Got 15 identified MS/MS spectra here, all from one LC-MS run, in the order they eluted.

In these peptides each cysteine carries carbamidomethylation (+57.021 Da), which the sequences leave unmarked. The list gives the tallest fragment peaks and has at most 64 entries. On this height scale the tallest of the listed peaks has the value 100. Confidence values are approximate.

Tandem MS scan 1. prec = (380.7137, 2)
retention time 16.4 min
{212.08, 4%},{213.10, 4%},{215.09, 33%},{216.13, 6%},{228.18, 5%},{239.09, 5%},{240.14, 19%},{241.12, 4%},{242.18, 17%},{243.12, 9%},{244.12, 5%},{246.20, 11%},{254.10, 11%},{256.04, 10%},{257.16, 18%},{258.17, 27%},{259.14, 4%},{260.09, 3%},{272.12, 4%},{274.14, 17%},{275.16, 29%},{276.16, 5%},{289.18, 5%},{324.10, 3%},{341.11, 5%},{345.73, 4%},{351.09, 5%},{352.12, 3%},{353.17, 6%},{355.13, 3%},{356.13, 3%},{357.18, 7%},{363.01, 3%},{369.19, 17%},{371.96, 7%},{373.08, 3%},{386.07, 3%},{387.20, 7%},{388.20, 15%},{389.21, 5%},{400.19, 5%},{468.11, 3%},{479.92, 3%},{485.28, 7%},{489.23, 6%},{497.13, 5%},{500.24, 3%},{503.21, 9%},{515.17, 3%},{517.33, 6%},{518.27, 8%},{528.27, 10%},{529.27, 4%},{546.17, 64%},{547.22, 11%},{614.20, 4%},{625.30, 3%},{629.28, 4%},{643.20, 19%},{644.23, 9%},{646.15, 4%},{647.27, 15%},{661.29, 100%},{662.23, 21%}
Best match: VDGTLQK
Match confidence: very strong
Taxon: Bacillus subtilis | Residues the ladder does not order: none
Ion assignments: {"275.16": "y(2)", "388.20": "y(3)", "489.23": "y(4)", "546.17": "y(5)", "661.29": "y(6)", "215.09": "b(2)", "272.12": "b(3)", "614.20": "b(6)", "257.16": "y(2)-H2O", "528.27": "y(5)-H2O", "254.10": "b(3)-H2O", "355.13": "b(4)-H2O", "389.21": "y(3) isotope", "547.22": "y(5) isotope", "662.23": "y(6) isotope"}

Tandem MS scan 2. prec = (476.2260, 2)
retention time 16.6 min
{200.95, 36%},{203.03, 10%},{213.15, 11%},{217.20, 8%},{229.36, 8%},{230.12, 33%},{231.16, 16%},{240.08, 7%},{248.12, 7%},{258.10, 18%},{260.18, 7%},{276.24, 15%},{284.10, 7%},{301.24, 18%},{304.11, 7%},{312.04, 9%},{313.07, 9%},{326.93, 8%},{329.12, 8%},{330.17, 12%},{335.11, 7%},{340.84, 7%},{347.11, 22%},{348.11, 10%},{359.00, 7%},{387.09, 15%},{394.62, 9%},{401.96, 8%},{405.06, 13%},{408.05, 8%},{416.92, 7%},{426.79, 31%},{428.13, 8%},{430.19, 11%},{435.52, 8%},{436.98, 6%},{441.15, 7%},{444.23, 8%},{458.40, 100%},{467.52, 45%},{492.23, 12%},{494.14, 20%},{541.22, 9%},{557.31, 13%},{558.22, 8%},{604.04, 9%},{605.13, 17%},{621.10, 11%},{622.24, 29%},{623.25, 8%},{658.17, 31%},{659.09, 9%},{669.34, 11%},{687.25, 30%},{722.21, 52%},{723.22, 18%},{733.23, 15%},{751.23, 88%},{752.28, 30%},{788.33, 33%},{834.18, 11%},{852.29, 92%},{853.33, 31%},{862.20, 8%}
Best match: VTEQM[+15.9949]AEK
Match confidence: very strong
Taxon: Bacillus subtilis | Residues the ladder does not order: A6-K8
Ion assignments: {"347.11": "y(3)", "494.14": "y(4)", "622.24": "y(5)", "751.23": "y(6)", "852.29": "y(7)", "426.79": "y(7)²⁺", "200.95": "b(2)", "330.17": "b(3)", "605.13": "b(5)", "258.10": "y(2)-H2O", "329.12": "y(3)-H2O", "733.23": "y(6)-H2O", "312.04": "b(3)-H2O", "441.15": "b(4)-NH3", "658.17": "b(6)-H2O", "430.19": "a(4)", "467.52": "p-H2O²⁺", "623.25": "y(5) isotope", "659.09": "b(6)-H2O isotope", "752.28": "y(6) isotope", "853.33": "y(7) isotope"}

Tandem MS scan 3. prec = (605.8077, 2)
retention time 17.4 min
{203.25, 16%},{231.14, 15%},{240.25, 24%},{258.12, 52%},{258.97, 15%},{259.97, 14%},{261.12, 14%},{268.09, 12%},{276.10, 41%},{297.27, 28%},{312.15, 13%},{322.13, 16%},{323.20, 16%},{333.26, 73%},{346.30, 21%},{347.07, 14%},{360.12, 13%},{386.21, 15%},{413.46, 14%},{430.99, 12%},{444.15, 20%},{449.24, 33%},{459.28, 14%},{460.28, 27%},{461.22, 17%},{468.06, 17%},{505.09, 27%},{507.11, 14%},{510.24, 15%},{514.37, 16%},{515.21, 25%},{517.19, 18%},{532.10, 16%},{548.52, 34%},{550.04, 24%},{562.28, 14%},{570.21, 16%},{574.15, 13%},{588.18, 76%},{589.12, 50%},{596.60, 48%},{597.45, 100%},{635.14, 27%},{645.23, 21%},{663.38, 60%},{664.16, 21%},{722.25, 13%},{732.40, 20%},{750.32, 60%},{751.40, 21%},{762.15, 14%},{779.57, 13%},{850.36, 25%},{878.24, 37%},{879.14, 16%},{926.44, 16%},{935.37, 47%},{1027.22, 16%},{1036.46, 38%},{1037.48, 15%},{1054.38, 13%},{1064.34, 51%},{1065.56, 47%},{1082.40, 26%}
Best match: RYETLSQGEK
Match confidence: very strong
Taxon: Bacillus subtilis | Residues the ladder does not order: Y2-E3
Ion assignments: {"276.10": "y(2)", "333.26": "y(3)", "548.52": "y(5)", "1054.38": "y(9)", "449.24": "b(3)", "550.04": "b(4)", "663.38": "b(5)", "750.32": "b(6)", "878.24": "b(7)", "935.37": "b(8)", "1064.34": "b(9)", "444.15": "y(4)-NH3", "532.10": "b(4)-H2O", "645.23": "b(5)-H2O", "732.40": "b(6)-H2O", "596.60": "p-H2O²⁺", "751.40": "b(6) isotope", "879.14": "b(7) isotope"}

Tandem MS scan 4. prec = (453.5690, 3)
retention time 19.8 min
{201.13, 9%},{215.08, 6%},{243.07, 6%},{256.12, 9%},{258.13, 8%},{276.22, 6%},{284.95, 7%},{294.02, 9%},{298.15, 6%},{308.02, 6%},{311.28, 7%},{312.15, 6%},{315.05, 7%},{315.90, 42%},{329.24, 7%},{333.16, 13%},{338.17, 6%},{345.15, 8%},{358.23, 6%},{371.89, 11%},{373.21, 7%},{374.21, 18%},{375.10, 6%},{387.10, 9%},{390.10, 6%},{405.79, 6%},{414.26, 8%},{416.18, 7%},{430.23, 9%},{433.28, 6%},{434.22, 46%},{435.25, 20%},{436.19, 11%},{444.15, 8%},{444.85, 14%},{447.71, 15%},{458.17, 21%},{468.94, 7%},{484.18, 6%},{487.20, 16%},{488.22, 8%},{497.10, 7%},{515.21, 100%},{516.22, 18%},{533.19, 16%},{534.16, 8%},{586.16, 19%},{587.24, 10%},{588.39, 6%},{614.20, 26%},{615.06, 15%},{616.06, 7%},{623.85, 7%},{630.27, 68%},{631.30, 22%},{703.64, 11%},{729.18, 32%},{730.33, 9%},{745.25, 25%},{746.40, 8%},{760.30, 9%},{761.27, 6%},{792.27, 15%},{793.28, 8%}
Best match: RATEGVDPVTGEK
Match confidence: very strong
Taxon: Bacillus subtilis | Residues the ladder does not order: R1-T3, E12-K13
Ion assignments: {"276.22": "y(2)", "333.16": "y(3)", "434.22": "y(4)", "533.19": "y(5)", "630.27": "y(6)", "315.90": "y(6)²⁺", "745.25": "y(7)", "373.21": "y(7)²⁺", "329.24": "b(3)", "458.17": "b(4)", "515.21": "b(5)", "614.20": "b(6)", "729.18": "b(7)", "416.18": "y(4)-H2O", "430.23": "a(4)", "487.20": "a(5)", "258.13": "b(5)²⁺ or y(2)-H2O", "447.71": "p-H2O³⁺", "516.22": "b(5) isotope", "631.30": "y(6) isotope", "730.33": "b(7) isotope", "746.40": "y(7) isotope"}

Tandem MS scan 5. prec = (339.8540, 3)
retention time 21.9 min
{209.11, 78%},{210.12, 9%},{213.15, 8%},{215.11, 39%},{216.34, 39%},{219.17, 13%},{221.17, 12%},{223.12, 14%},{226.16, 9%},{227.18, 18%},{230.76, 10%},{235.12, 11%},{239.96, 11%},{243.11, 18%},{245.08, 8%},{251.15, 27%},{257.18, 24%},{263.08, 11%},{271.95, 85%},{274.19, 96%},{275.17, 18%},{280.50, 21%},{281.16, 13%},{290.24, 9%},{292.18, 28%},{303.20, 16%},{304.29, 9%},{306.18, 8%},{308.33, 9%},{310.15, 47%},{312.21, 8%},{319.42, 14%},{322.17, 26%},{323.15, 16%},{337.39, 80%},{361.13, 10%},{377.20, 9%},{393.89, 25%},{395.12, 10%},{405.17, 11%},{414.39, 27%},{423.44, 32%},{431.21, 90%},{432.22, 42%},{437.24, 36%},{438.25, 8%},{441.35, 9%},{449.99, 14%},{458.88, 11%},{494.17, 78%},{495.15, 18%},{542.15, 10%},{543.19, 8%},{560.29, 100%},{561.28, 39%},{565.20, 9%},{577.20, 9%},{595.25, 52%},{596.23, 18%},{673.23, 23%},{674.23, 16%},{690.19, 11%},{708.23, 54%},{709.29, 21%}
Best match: TAHLTGYVR
Match confidence: very strong
Taxon: Bacillus subtilis | Residues the ladder does not order: V8-R9
Ion assignments: {"274.19": "y(2)", "437.24": "y(3)", "494.17": "y(4)", "595.25": "y(5)", "708.23": "y(6)", "423.44": "y(7)²⁺", "458.88": "y(8)²⁺", "310.15": "b(3)", "438.25": "y(3) isotope", "495.15": "y(4) isotope", "596.23": "y(5) isotope", "709.29": "y(6) isotope"}

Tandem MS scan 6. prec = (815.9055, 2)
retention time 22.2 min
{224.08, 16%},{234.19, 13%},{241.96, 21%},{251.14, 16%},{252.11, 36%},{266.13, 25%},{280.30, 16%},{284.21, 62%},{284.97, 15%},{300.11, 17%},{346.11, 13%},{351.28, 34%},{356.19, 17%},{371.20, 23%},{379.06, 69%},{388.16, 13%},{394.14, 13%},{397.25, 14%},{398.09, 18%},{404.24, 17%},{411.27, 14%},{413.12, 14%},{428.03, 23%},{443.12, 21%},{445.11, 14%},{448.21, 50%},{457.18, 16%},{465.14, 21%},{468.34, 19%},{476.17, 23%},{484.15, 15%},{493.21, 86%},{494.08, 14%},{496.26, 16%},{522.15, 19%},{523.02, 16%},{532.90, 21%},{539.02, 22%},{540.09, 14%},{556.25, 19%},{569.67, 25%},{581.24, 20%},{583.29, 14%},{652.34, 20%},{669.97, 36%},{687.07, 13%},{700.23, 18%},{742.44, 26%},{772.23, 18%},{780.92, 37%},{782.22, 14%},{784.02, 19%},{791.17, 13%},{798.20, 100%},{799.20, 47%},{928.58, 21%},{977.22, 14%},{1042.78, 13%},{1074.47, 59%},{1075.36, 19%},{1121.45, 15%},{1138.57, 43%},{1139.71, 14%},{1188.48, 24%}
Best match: AGLHNPPM[+15.9949]DDAVIHK
Match confidence: very strong
Taxon: Bacillus subtilis | Residues the ladder does not order: A1-L3, P6-A11, H14-K15
Ion assignments: {"284.21": "y(2)", "397.25": "y(3)", "496.26": "y(4)", "1138.57": "y(10)", "241.96": "b(3)", "379.06": "b(4)", "493.21": "b(5)", "266.13": "y(2)-H2O", "1121.45": "y(10)-NH3", "224.08": "b(3)-H2O", "476.17": "b(5)-NH3", "465.14": "a(5)", "494.08": "b(5) isotope", "1139.71": "y(10) isotope"}

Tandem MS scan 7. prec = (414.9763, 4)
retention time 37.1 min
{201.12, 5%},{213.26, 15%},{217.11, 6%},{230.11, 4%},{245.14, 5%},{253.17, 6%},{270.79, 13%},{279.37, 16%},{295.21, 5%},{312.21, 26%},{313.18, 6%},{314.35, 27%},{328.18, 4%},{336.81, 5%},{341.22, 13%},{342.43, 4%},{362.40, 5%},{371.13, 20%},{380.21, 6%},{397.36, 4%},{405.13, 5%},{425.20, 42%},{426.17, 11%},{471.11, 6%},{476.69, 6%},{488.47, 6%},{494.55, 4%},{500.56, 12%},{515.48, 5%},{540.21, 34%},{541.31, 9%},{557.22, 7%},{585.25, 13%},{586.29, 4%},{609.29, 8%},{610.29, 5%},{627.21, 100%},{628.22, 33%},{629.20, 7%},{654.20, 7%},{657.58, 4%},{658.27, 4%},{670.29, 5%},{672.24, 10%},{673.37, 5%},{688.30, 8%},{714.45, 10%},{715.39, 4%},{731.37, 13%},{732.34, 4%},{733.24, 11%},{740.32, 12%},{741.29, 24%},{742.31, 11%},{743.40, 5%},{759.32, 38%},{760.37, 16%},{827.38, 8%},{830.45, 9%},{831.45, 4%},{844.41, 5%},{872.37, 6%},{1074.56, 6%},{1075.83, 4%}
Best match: SAALRPFSSLSDLHR
Match confidence: very strong
Taxon: Bacillus subtilis | Residues the ladder does not order: S1-A2, L4-S8, H14-R15
Ion assignments: {"312.21": "y(2)", "425.20": "y(3)", "213.26": "y(3)²⁺", "540.21": "y(4)", "627.21": "y(5)", "314.35": "y(5)²⁺", "740.32": "y(6)", "371.13": "y(6)²⁺", "827.38": "y(7)", "714.45": "y(12)²⁺", "500.56": "y(13)³⁺", "230.11": "b(3)", "830.45": "b(8)", "609.29": "y(5)-H2O", "426.17": "y(3) isotope", "541.31": "y(4) isotope", "628.22": "y(5) isotope", "831.45": "b(8) isotope"}

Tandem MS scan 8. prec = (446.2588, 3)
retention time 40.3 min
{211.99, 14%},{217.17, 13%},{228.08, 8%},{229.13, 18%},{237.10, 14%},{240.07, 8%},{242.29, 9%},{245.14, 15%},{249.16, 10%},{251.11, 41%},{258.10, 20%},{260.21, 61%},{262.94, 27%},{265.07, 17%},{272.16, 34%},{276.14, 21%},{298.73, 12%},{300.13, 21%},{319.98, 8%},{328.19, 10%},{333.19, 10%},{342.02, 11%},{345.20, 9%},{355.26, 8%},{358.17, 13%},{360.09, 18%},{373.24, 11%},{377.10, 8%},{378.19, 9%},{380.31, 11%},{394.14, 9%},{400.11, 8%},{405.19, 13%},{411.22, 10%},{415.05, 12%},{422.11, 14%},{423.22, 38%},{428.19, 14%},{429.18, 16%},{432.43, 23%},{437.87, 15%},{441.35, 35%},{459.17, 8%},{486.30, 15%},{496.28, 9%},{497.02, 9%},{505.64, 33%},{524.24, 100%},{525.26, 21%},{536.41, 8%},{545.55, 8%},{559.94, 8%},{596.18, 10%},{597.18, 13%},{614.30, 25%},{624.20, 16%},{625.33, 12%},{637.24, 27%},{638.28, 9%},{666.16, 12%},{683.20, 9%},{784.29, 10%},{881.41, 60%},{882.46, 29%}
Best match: NNVKPFLTYLK
Match confidence: very strong
Taxon: Bacillus subtilis | Residues the ladder does not order: L10-K11
Ion assignments: {"260.21": "y(2)", "423.22": "y(3)", "524.24": "y(4)", "637.24": "y(5)", "784.29": "y(6)", "881.41": "y(7)", "441.35": "y(7)²⁺", "505.64": "y(8)²⁺", "229.13": "b(2)", "328.19": "b(3)", "405.19": "y(3)-H2O", "300.13": "a(3)", "211.99": "b(2)-NH3 or y(3)²⁺", "525.26": "y(4) isotope", "638.28": "y(5) isotope", "882.46": "y(7) isotope"}

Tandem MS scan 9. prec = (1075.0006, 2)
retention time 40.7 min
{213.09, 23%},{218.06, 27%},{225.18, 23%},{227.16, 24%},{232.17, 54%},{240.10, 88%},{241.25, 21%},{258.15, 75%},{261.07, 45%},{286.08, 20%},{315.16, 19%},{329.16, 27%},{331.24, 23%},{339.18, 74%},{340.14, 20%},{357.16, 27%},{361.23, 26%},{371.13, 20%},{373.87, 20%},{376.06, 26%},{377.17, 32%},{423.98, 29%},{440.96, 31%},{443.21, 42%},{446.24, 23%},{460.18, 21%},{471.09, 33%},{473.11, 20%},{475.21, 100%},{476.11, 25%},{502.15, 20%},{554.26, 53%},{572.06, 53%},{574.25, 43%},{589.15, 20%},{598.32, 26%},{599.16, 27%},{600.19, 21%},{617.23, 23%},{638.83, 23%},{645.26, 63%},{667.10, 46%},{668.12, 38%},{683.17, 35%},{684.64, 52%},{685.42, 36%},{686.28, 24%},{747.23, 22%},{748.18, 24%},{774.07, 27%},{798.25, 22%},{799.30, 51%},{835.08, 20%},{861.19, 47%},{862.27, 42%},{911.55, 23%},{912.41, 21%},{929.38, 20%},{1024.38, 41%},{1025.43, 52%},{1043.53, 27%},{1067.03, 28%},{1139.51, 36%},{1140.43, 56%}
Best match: MDSHTINGGTIDNSIM[+15.9949]DLAK
Match confidence: strong
Taxon: Bacillus subtilis | Residues the ladder does not order: M1-H4, I6-N7, G8-M16, A19-K20
Ion assignments: {"218.06": "y(2)", "331.24": "y(3)", "446.24": "y(4)", "471.09": "b(4)", "572.06": "b(5)", "799.30": "b(7)", "554.26": "b(5)-H2O"}

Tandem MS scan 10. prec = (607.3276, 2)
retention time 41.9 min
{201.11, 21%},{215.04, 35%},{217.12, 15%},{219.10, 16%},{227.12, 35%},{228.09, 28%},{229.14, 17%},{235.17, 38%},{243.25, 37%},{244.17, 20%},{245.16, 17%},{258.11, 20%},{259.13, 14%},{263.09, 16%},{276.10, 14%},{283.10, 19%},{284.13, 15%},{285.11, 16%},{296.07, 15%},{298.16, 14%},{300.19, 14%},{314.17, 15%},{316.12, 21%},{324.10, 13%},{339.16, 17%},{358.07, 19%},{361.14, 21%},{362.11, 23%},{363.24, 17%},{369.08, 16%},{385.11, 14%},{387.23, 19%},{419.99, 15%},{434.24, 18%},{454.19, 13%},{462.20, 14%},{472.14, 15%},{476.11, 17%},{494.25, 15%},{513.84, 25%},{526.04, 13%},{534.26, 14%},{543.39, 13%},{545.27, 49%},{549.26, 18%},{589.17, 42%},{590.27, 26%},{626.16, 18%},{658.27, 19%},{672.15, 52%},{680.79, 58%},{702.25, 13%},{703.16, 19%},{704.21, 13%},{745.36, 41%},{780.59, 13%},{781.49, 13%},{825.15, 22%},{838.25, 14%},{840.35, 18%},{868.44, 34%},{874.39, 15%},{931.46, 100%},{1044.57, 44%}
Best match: LEEAVPLWEK
Match confidence: strong
Taxon: Bacillus subtilis | Residues the ladder does not order: L1-E2, E3-V5, P6-L7, E9-K10
Ion assignments: {"276.10": "y(2)", "462.20": "y(3)", "672.15": "y(5)", "243.25": "b(2)", "258.11": "y(2)-H2O", "215.04": "a(2)"}

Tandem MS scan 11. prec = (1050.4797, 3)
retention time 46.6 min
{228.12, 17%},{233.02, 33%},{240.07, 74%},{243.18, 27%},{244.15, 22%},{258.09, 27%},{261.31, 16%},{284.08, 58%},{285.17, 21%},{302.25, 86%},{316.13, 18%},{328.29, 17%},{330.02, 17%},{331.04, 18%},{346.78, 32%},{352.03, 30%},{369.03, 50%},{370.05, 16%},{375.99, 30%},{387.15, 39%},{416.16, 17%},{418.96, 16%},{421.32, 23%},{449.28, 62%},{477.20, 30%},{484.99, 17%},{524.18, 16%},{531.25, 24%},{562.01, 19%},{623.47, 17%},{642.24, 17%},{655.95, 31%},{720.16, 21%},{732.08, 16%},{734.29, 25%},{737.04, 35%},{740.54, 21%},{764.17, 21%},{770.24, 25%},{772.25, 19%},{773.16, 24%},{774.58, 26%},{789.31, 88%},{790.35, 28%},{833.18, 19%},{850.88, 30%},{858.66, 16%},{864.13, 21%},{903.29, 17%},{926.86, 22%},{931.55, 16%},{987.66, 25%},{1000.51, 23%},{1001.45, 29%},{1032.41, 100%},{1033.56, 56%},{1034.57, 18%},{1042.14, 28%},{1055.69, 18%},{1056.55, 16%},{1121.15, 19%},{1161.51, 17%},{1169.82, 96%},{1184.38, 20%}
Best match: DSVFIYSPSYQTYMFHQEHPFNQQR
Match confidence: strong
Taxon: Bacillus subtilis | Residues the ladder does not order: D1-V3, I5-S7, S9-Q17, E18-H19, F21-R25
Ion assignments: {"346.78": "y(5)²⁺", "789.31": "y(6)", "1055.69": "y(8)", "1121.15": "y(17)²⁺", "1169.82": "y(18)²⁺", "302.25": "b(3)", "449.28": "b(4)", "790.35": "y(6) isotope"}

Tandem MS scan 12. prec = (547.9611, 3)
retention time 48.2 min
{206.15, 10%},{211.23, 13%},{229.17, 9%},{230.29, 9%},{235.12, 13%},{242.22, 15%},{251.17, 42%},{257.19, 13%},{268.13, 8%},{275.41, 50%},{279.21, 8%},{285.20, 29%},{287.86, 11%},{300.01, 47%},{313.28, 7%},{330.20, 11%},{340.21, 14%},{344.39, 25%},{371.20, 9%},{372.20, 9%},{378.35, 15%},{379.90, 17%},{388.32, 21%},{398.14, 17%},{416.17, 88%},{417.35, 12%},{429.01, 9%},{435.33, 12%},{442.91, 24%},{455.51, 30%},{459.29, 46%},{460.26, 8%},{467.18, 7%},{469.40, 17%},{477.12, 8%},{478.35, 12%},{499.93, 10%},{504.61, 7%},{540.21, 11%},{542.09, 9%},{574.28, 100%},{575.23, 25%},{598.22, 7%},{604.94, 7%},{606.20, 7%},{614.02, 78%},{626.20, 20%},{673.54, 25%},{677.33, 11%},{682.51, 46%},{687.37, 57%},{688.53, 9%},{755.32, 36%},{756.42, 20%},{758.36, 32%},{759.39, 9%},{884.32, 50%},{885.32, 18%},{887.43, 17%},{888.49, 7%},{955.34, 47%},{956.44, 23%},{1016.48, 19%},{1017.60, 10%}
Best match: MFHPIEEALDALKK
Match confidence: very strong
Taxon: Bacillus subtilis | Residues the ladder does not order: P4-I5, L12-K14
Ion assignments: {"388.32": "y(3)", "459.29": "y(4)", "574.28": "y(5)", "287.86": "y(5)²⁺", "687.37": "y(6)", "344.39": "y(6)²⁺", "758.36": "y(7)", "379.90": "y(7)²⁺", "887.43": "y(8)", "1016.48": "y(9)", "614.02": "y(11)²⁺", "682.51": "y(12)²⁺", "455.51": "y(12)³⁺", "504.61": "y(13)³⁺", "416.17": "b(3)", "626.20": "b(5)", "755.32": "b(6)", "378.35": "b(6)²⁺", "884.32": "b(7)", "442.91": "b(7)²⁺", "955.34": "b(8)", "478.35": "b(8)²⁺", "435.33": "y(8)-H2O²⁺", "604.94": "y(11)-H2O²⁺", "398.14": "b(3)-H2O", "469.40": "b(8)-H2O²⁺", "251.17": "a(2)", "598.22": "a(5)", "257.19": "b(4)²⁺ or y(2)-H2O", "542.09": "p-H2O³⁺", "417.35": "b(3) isotope", "460.26": "y(4) isotope", "575.23": "y(5) isotope", "688.53": "y(6) isotope", "756.42": "b(6) isotope", "759.39": "y(7) isotope", "885.32": "b(7) isotope", "888.49": "y(8) isotope", "956.44": "b(8) isotope", "1017.60": "y(9) isotope"}

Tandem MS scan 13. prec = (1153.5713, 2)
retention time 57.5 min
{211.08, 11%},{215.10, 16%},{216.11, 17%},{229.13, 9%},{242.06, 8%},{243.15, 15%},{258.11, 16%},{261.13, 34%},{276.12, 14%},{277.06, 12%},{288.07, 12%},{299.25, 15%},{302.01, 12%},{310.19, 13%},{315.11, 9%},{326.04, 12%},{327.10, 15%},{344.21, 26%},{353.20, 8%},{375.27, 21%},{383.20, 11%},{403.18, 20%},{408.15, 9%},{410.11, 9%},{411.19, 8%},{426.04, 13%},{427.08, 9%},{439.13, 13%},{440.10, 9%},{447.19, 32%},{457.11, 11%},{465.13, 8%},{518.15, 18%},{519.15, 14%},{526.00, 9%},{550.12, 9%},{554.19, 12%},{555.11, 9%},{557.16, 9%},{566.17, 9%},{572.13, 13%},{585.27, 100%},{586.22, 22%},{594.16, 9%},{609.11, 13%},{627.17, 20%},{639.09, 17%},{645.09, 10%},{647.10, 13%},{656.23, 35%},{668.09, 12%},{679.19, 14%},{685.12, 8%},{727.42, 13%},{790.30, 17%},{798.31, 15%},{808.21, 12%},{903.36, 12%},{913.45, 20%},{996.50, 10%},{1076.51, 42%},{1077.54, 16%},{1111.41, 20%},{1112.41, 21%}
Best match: EVSQQLGQVLIDSDFEAWGGK
Match confidence: strong
Taxon: Bacillus subtilis | Residues the ladder does not order: E1-V2, S3-Q5, G7-I11, S13-F15, G19-K21
Ion assignments: {"261.13": "y(3)", "447.19": "y(4)", "518.15": "y(5)", "647.10": "y(6)", "996.50": "y(9)", "1111.41": "y(10)", "229.13": "b(2)", "572.13": "b(5)", "685.12": "b(6)", "243.15": "y(3)-H2O", "211.08": "b(2)-H2O", "426.04": "b(4)-H2O", "554.19": "b(5)-H2O", "288.07": "a(3)"}

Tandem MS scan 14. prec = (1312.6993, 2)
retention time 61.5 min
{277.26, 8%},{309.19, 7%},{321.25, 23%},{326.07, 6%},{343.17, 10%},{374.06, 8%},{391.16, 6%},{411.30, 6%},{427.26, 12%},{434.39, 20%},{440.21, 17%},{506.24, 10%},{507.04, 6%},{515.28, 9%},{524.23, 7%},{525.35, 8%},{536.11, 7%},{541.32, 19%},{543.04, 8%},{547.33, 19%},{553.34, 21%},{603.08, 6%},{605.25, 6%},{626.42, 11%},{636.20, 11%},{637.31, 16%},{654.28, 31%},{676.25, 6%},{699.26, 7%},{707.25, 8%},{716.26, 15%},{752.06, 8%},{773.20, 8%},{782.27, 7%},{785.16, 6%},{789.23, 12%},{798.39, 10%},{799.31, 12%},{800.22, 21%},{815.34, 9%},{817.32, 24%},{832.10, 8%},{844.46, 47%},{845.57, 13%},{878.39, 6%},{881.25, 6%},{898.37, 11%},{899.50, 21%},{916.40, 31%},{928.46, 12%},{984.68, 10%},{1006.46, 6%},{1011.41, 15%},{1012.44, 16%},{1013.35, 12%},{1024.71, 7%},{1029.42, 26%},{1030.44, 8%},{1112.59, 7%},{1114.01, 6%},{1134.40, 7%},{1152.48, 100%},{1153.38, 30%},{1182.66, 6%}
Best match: TPIDNLYVLTSGPTPPNPAELLSSK
Match confidence: very strong
Taxon: Bacillus subtilis | Residues the ladder does not order: T1-D4, T10-T14, P15-N17, P18-A19, S23-K25
Ion assignments: {"321.25": "y(3)", "434.39": "y(4)", "547.33": "y(5)", "676.25": "y(6)", "844.46": "y(8)", "1152.48": "y(11)", "798.39": "y(16)²⁺", "427.26": "b(4)", "541.32": "b(5)", "654.28": "b(6)", "817.32": "b(7)", "916.40": "b(8)", "1029.42": "b(9)", "524.23": "b(5)-NH3", "636.20": "b(6)-H2O", "637.31": "b(6)-NH3", "799.31": "b(7)-H2O", "800.22": "b(7)-NH3", "898.37": "b(8)-H2O", "899.50": "b(8)-NH3", "1011.41": "b(9)-H2O", "1012.44": "b(9)-NH3", "1112.59": "b(10)-H2O", "626.42": "a(6)", "845.57": "y(8) isotope", "1013.35": "b(9)-NH3 isotope", "1030.44": "b(9) isotope", "1153.38": "y(11) isotope"}

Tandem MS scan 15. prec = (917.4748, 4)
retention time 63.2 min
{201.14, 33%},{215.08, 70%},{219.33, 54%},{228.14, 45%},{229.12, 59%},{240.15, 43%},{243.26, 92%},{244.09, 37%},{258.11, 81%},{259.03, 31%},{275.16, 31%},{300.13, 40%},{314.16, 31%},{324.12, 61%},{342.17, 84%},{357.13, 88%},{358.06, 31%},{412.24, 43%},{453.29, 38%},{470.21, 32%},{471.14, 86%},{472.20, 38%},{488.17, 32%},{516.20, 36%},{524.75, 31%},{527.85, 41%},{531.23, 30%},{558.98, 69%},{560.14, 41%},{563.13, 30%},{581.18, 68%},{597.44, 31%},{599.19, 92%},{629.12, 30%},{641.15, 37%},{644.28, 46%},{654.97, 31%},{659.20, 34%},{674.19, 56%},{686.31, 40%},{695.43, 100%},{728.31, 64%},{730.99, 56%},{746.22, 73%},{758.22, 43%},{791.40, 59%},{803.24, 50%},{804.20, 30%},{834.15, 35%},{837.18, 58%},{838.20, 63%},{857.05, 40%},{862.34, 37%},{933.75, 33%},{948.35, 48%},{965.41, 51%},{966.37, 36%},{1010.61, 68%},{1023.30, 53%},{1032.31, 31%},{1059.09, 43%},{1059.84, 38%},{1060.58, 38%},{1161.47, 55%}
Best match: ASKNEEVLSLLTSIHPGIQVIEDDIQYDFHQK
Match confidence: strong
Taxon: Bacillus subtilis | Residues the ladder does not order: A1-N4, L8-H15, P16-V20, I21-I25, Q31-K32
Ion assignments: {"275.16": "y(2)", "412.24": "y(3)", "558.98": "y(4)", "674.19": "y(5)", "837.18": "y(6)", "965.41": "y(7)", "1023.30": "y(17)²⁺", "201.14": "b(4)²⁺", "659.20": "b(6)", "758.22": "b(7)", "1059.09": "b(20)²⁺", "966.37": "y(7) isotope"}

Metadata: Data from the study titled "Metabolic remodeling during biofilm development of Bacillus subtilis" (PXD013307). The sample was taken from Bacillus subtilis subsp. subtilis NCIB 3610 = ATCC 6051 = DSM 10. Sample details: strain: NCIB 3610; material: pellicle biofilm cells; time: 32 h. Digestion enzyme: trypsin. Frag. method: HCD. Low-resolution MS/MS; allow 0.5 m/z on fragment masses.